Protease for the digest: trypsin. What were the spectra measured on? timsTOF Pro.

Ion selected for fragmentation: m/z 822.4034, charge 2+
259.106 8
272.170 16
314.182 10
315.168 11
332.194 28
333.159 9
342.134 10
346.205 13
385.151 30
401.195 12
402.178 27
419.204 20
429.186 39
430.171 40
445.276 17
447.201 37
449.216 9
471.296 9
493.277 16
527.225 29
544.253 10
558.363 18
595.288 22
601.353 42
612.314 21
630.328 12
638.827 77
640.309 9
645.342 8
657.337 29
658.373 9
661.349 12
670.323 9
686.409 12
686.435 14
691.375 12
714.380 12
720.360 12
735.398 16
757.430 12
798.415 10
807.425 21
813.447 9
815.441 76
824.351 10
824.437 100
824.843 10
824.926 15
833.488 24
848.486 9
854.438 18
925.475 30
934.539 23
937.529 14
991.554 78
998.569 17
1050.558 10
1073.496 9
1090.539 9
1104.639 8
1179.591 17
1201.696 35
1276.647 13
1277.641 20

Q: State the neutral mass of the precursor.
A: 1642.792 Da, found by subtracting 1.00728 from the m/z and multiplying the difference by 2.

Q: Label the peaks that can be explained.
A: 346.21 [y3+ +AQK]; 493.28 [y4+ +F]; 735.40 [y6+ +EL]; 848.49 [y7+ +I]; 1050.56 [y9+ +N(deam)S]; 1179.59 [y10+ +E]; 1276.65 [y11+ +P]; 638.83 [y11++]; 720.36 [y12++ +Y]; 447.20 [b4-H2O+]; 1277.64 [y11+ M+1]

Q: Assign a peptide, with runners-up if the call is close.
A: FGYPEN(deam)SIELFAQK [0.98]

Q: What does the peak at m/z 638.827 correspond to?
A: m/z 638.827 represents y11++, namely the last 11 residues (PENSIELFAQK), charge 2+.